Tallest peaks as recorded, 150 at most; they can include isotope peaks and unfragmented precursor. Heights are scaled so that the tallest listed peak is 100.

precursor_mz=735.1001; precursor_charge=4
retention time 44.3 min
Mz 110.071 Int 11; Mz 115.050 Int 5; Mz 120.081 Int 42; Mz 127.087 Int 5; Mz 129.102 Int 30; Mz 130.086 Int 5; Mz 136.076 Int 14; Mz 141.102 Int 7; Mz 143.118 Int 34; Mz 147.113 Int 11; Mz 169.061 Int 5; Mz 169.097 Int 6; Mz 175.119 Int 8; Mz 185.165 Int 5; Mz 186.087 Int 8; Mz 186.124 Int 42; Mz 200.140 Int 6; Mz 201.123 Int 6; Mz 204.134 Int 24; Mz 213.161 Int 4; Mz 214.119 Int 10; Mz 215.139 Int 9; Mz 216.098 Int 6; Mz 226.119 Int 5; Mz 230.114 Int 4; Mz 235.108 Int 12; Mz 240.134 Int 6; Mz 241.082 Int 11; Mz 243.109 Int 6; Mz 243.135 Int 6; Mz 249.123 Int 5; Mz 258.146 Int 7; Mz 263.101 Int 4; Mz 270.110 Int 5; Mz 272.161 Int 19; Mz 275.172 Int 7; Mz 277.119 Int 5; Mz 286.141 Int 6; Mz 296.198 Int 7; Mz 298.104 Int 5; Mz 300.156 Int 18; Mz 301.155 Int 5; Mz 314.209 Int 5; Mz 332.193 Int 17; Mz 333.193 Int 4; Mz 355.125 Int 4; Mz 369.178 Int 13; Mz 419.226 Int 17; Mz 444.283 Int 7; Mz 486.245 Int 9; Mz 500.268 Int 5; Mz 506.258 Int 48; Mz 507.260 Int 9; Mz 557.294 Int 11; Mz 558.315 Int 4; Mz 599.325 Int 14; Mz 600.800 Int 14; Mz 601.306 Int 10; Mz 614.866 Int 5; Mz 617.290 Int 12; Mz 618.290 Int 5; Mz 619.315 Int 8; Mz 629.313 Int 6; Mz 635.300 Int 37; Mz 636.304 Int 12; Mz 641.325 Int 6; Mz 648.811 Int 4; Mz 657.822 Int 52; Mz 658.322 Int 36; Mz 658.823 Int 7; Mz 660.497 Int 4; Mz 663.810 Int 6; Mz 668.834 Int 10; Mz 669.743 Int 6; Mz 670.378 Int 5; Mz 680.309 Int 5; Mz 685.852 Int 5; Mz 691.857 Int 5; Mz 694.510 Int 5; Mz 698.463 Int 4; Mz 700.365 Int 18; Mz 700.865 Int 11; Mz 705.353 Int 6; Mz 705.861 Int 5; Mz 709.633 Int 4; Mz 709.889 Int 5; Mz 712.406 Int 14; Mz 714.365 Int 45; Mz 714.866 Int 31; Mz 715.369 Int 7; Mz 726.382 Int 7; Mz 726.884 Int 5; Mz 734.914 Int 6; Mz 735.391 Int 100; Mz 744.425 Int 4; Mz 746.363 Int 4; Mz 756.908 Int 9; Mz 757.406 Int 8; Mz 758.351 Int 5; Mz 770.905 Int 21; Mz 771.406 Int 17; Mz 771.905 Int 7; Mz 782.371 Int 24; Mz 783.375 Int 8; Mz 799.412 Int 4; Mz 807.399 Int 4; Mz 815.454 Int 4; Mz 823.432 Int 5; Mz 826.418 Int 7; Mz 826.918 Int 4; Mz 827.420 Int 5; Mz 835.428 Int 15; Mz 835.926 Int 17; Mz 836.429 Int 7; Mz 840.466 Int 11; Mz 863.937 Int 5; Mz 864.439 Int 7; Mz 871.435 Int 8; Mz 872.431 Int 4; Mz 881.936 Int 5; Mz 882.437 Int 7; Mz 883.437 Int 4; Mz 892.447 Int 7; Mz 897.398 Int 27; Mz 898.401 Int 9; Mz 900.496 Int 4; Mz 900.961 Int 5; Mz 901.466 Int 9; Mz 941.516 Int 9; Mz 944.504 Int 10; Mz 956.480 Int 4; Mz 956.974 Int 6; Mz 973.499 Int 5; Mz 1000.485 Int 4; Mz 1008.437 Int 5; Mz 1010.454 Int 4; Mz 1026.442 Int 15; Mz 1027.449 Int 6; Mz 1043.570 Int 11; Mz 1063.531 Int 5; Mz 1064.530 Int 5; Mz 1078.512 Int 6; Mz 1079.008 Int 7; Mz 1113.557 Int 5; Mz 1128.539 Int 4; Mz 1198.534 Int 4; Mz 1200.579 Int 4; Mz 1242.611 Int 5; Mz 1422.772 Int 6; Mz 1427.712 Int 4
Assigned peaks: 110.071 immonium H; 115.050 internal-GG; 120.081 immonium F; 129.102 y1-H2O; 130.086 y1-NH3; 136.076 immonium Y; 147.113 y1; 186.087 internal-GQ; 186.124 y2-H2O; 204.134 y2; 215.139 internal-EI-CO; 216.098 internal-SGA; 235.108 internal-DF-CO; 243.109 internal-GGQ; 243.135 internal-EI; 249.123 internal-FE-CO; 258.146 y3-NH3; 263.101 internal-DF; 272.161 a2; 275.172 y3; 277.119 internal-FE; 300.156 b2; 332.193 y4; 333.193 y4 isotope; 419.226 y5; 500.268 internal-KEIE; 506.258 y6; 507.260 y6 isotope; 557.294 b4; 600.800 b9^2; 601.306 b9^2 isotope; 617.290 y7-H2O; 618.290 y7-H2O isotope; 635.300 y7; 636.304 y7 isotope; 648.811 b10-H2O^2; 657.822 b10^2; 658.322 b10^2 isotope; 658.823 b10^2 2nd isotope; 670.378 b5; 705.353 b11-H2O^2; 705.861 b11-H2O^2 isotope; 714.365 b11^2; 714.866 b11^2 isotope; 715.369 b11^2 2nd isotope; 770.905 b12^2; 771.406 b12^2 isotope; 771.905 b12^2 2nd isotope; 782.371 y8; 783.375 y8 isotope; 826.418 b13-H2O^2; 826.918 b13-H2O^2 isotope; 827.420 b13-H2O^2 2nd isotope; 835.428 b13^2; 835.926 b13^2 isotope; 836.429 b13^2 2nd isotope; 863.937 b14^2; 864.439 b14^2 isotope; 892.447 b15^2; 897.398 y9; 898.401 y9 isotope; 956.480 b16^2; 956.974 b16^2 isotope; 1008.437 y10-H2O; 1010.454 y19-H2O^2; 1026.442 y10; 1027.449 y10 isotope; 1063.531 b8; 1064.530 b8 isotope; 1078.512 b18^2; 1079.008 b18^2 isotope; 1427.712 b11
Top candidate: LE(+57.02)KEIETYHNLLEGGQEDFESSGAGK (prob. 25%) / (+57.02)-LEKEIETYHNLLEGGQEDFESSGAGK (prob. 20%) / LEKE(+57.02)IETYHNLLEGGQEDFESSGAGK (prob. 20%) / LEK(+57.02)EIETYHNLLEGGQEDFESSGAGK (prob. 5%) / other (prob. 30%)
Localization is not certain.

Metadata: In terms of species, the sample is from Mus musculus. Experimental condition: material: keratinocytes; genotype: Cre-inducible TurboID-MAP3K1 transgenic. The protease used was trypsin. Peptides were fragmented with HCD and the spectra were recorded on Orbitrap Eclipse.